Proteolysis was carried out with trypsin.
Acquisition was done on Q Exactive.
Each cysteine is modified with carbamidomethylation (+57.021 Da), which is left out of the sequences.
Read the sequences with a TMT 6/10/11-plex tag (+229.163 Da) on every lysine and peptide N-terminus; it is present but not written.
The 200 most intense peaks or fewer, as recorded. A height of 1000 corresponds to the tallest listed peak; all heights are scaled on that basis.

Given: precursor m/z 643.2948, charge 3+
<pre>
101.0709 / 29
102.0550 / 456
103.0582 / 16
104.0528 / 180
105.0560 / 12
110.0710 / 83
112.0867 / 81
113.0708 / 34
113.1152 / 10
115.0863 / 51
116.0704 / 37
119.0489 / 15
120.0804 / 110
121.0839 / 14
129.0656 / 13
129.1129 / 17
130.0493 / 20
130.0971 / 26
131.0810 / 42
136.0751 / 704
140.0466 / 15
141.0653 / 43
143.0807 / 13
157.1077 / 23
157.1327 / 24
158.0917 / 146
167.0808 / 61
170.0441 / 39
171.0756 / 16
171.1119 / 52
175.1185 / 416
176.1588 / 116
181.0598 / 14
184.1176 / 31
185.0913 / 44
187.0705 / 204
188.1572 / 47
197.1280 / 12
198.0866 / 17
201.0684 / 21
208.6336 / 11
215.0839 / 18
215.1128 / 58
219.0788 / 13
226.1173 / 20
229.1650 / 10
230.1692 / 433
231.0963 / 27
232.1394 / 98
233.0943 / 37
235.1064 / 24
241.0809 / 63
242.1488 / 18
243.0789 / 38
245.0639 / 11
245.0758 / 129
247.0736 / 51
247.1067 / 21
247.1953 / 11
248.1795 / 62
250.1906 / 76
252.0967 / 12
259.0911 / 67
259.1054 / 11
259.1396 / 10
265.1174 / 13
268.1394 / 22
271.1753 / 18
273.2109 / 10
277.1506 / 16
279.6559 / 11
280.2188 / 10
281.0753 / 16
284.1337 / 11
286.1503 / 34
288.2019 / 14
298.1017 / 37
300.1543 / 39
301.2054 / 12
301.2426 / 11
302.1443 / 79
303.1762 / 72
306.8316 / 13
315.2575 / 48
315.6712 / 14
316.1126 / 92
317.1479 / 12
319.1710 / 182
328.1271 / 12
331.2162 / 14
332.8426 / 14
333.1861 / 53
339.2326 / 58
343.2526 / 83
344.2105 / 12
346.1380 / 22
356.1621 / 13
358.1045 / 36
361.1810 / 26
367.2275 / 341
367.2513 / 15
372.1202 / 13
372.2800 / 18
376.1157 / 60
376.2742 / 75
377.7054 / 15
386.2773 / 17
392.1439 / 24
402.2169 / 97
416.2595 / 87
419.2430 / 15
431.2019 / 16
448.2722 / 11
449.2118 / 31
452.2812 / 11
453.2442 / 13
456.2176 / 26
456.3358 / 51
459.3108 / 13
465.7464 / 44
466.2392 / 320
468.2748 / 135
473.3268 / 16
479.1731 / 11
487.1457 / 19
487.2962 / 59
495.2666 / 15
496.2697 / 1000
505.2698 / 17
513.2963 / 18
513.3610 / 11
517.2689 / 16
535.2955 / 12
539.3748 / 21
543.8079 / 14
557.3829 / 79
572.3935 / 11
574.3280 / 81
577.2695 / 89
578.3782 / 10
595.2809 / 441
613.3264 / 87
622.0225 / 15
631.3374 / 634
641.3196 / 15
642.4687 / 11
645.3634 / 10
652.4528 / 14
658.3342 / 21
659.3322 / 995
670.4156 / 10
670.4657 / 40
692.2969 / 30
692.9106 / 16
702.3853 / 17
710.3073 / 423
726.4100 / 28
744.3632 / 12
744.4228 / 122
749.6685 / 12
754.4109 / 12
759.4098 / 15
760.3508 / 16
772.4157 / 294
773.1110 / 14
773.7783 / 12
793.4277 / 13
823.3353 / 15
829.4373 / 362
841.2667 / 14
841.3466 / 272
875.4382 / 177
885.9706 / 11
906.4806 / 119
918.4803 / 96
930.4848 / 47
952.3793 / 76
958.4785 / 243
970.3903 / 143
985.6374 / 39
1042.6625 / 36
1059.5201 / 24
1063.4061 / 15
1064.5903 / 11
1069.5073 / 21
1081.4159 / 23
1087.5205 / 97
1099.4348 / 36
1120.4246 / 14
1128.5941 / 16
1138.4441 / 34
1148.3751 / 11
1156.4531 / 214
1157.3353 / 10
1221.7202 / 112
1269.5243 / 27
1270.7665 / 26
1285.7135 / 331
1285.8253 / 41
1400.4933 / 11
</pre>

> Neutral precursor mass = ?
Computed: 1926.863 Da. Method: (m/z − 1.00728) × 3.

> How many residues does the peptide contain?
It contains 14 residues.

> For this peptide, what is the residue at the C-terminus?
R (arginine).

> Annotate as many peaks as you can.
b2 496.2697, b3 659.3322, immonium Y 136.0751, a3 631.3374, immonium E 102.0550, y5 595.2809, tag ion 230.1692, y6 710.3073, y1 175.1185, b5 829.4373, b1 367.2275, y4 466.2392, b4 772.4157, y7 841.3466, b6 958.4785, y10 1156.4531, internal GE 187.0705, y3 319.1710, immonium M 104.0528, y1-NH3 158.0917, y8 970.3903, a2 468.2748, internal DE 245.0758, a4 744.4228, immonium F 120.0804, y2 232.1394, b7 1087.5205, internal GEE 316.1126, y5-H2O 577.2695, immonium H 110.0710, immonium R-NH3 112.0867, y3-NH3 302.1443, y8-H2O 952.3793, internal EE 259.0911, internal EE-H2O 241.0809, internal EMD 376.1157, y2-NH3 215.1128, a1 339.2326, internal LG 171.1119, internal MD 247.0736, a6 930.4848, internal LGE 300.1543, internal GEE-H2O 298.1017, internal EMD-H2O 358.1045, y9 1099.4348, y10-H2O 1138.4441, b1 2+ 184.1176, y4-NH3 449.2118, y6-H2O 692.2969, internal EE-CO 231.0963, internal DEF 392.1439, internal FS 235.1064, a7 1059.5201, y9-H2O 1081.4159, y1-H2O 157.1077, b7-H2O 1069.5073, immonium R 129.1129, immonium E 13C 103.0582, b4-H2O 2+ 377.7054, y7-H2O 823.3353, b3-H2O 641.3196, immonium F 13C 121.0839, internal MD-CO 219.0788, b4-H2O 754.4109, immonium M 13C 105.0560, internal DEFS 479.1731

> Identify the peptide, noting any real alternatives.
HEYLGEEMDEFSGR (0.99)

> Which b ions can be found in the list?
b1, b2, b3, b4, b5, b6 and b7.

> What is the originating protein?
Protein cereblon (NEMVEDRAFT_v1g106861, A7S6W7), residues 21 to 34.